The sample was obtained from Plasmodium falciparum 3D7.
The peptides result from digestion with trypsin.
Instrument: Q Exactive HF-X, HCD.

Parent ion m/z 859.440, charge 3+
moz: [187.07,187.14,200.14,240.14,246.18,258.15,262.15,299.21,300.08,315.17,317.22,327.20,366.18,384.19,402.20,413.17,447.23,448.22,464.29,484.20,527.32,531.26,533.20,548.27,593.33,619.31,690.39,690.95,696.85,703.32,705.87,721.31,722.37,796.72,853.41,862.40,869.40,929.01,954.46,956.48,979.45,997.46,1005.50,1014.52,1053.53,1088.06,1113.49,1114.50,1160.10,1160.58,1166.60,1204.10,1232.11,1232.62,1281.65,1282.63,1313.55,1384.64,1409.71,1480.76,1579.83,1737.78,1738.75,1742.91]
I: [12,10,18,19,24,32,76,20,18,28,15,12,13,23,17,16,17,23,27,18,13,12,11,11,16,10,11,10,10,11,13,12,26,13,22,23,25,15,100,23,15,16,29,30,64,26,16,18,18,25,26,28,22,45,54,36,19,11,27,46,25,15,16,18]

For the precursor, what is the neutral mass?
First m/z − 1.00728, then × 3: 2575.298 Da.

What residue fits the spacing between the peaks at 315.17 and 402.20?
Gap of 87.03 observed, consistent with residue mass 87.03 for serine (S).

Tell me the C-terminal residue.
Residue: lysine (K).

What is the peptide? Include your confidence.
{"LGSGSFGDIYVAKDIVTMEEFAVK": "confident"}

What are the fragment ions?
| m/z | ion |
|---|---|
| 246.18 | y2 |
| 317.22 | y3 |
| 464.29 | y4 |
| 593.33 | y5 |
| 722.37 | y6 |
| 853.41 | y7 |
| 954.46 | y8 |
| 1053.53 | y9 |
| 1166.60 | y10 |
| 1281.65 | y11 |
| 1480.76 | y13 |
| 1579.83 | y14 |
| 1742.91 | y15 |
| 1014.52 | y18²⁺ |
| 1088.06 | y19²⁺ |
| 1160.10 | y21²⁺ |
| 1232.11 | y23²⁺ |
| 258.15 | b3 |
| 315.17 | b4 |
| 402.20 | b5 |
| 721.31 | b8 |
| 997.46 | b10 |
| 299.21 | y3-H2O |
| 240.14 | b3-H2O |
| 384.19 | b5-H2O |
| 531.26 | b6-H2O |
| 703.32 | b8-H2O |
| 979.45 | b10-H2O |
| 696.85 | b14-H2O²⁺ |
| 200.14 | internal-AK |